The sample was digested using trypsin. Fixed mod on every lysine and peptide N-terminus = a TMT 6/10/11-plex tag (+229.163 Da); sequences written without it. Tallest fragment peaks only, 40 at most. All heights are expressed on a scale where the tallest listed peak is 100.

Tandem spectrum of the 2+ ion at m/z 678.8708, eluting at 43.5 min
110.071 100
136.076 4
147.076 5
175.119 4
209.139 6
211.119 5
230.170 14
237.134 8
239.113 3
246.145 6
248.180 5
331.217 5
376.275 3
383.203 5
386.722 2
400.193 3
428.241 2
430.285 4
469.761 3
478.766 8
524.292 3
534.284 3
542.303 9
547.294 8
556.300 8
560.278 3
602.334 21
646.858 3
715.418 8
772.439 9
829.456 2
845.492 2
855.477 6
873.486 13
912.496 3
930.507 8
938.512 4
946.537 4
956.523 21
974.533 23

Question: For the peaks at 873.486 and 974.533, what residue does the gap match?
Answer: That is a gap of 101.047, so it matches threonine (T) (residue mass 101.048).

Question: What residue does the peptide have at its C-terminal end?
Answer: Glutamine, symbol Q.

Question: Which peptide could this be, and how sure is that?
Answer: TVGDLGTTHVQ
Conf.: 0.99

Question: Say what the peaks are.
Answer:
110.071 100 immonium H
136.076 4 none
147.076 5 y1
175.119 4 none
209.139 6 internal-HV-CO
211.119 5 internal-TH-CO
230.170 14 whole tag
237.134 8 internal-HV
239.113 3 internal-TH
246.145 6 y2
248.180 5 none
331.217 5 b1
376.275 3 none
383.203 5 y3
386.722 2 none
400.193 3 none
428.241 2 none
430.285 4 b2
469.761 3 none
478.766 8 none
524.292 3 none
534.284 3 none
542.303 9 none
547.294 8 b9-H2O++
556.300 8 b9++
560.278 3 none
602.334 21 b4
646.858 3 none
715.418 8 b5
772.439 9 b6
829.456 2 none
845.492 2 a7
855.477 6 b7-H2O
873.486 13 b7
912.496 3 none
930.507 8 none
938.512 4 none
946.537 4 a8
956.523 21 b8-H2O
974.533 23 b8

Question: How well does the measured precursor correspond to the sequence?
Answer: The calculated m/z equals 678.8697; accordingly, the error equals +1.7 ppm.

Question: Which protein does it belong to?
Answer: Erythrocyte binding protein (erythrocyte-binding protein, Q25842), residues 1147 to 1157 (not unique: other genes encoding it, 2).